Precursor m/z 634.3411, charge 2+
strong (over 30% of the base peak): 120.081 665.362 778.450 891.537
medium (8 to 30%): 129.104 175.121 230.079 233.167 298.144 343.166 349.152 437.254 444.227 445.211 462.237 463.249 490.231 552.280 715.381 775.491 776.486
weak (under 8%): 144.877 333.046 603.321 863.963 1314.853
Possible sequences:
* GGDFLLLDYVR	high, 99%
PTMs: none
Theoretical neutral mass: 1266.6608 Da
Mass error: +5.4 ppm
Share of listed intensity explained: 72%
Bond coverage: 7 of 10
Neutral mass: 1266.668 Da
Order not fixed by the main ion series: G1-D3, Y9-V10
Fragment annotation: {"y6+": 778.450, "y5+": 665.362, "immonium F": 120.081, "y7+": 891.537, "y4+": 552.280, "b3+": 230.079, "a5+": 462.237, "y3+": 437.254, "y1+": 175.121, "b5+": 490.231, "b6+": 603.321}

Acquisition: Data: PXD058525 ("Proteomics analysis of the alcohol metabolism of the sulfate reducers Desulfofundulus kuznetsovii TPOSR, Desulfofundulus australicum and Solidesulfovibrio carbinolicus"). Recorded for this sample: material: cells; genotype: wild type; treatment: electron donor: ethanol; dose: 20 mM; medium: sulfate basal medium with cobalt and vitamin B12; time: mid-exponential phase. Protease used: trypsin. Mass spectrometer: Orbitrap Exploris 480. Fragmentation method: HCD.